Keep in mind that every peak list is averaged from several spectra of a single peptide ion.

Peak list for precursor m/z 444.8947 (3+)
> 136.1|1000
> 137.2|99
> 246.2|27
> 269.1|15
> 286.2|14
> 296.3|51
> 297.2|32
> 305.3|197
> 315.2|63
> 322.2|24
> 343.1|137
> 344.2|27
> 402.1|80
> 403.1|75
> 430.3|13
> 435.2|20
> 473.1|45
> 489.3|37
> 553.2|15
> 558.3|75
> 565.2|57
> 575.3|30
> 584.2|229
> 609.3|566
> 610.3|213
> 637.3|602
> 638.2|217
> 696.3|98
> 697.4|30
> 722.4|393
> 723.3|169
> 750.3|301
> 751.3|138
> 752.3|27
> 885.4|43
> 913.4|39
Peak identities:
136.1: imm. Y
315.2: a3
343.1: b3
402.1: y4-H2O
473.1: b4-NH3
565.2: y5-H2O
637.3: b5
696.3: y6
697.4: y6 isotope
750.3: b6
751.3: b6 isotope
913.4: b7
Interpretation: GREFFLYASSR (secure, 99%)
Formula: C61H89N17O17 | Calculated mass: 1331.6622 Da | Matched intensity: 50% | Organism: Zea mays | Order taken from the database: G1-E3, A8-R11

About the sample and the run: Sample organism: Zea mays. The experiment used HCD for fragmentation. The fragment scans are low resolution (about ±0.5 m/z).